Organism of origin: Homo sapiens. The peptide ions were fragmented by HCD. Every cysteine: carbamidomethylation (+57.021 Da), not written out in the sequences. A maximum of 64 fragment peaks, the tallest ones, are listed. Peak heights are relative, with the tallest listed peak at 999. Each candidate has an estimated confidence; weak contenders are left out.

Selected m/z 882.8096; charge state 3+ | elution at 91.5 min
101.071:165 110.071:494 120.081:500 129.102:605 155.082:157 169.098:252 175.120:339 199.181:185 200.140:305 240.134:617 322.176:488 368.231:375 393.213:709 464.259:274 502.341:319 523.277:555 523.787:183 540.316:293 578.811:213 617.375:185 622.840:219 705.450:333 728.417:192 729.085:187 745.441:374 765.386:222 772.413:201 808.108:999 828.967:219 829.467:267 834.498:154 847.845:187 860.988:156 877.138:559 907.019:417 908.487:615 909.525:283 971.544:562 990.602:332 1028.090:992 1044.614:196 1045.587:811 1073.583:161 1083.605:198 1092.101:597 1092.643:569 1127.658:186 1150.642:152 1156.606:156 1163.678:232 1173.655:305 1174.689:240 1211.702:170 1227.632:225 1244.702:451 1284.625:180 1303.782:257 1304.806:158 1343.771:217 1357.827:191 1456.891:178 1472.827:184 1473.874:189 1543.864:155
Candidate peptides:
- (-17.03)-QIPAAKLEGVLAEVAQHYQDTLIR - 0.90
PTMs: cyclisation to pyroglutamate on the N-terminus
Chemical formula: C119H192N32O36
Mass error: -4.1 ppm
Bond coverage: 9 of 23
From protein: Ras GTPase-activating-like protein IQGAP1 (IQGAP1, P46940)
Organism: Homo sapiens
Neutral mass: 2645.407 Da
Annotation: 175.120 (y1), 502.341 (y4), 908.487 (y7), 523.277 (y8^2), 1092.101 (y19^2), 808.108 (y22^3), 322.176 (b3), 393.213 (b4), 1174.689 (b12), 728.417 (b15-H2O^2), 877.138 (precursor-NH3^3), 240.134 (int(PAA)), 368.231 (int(PAAK)), 101.071 (imm. Q), 110.071 (imm. H)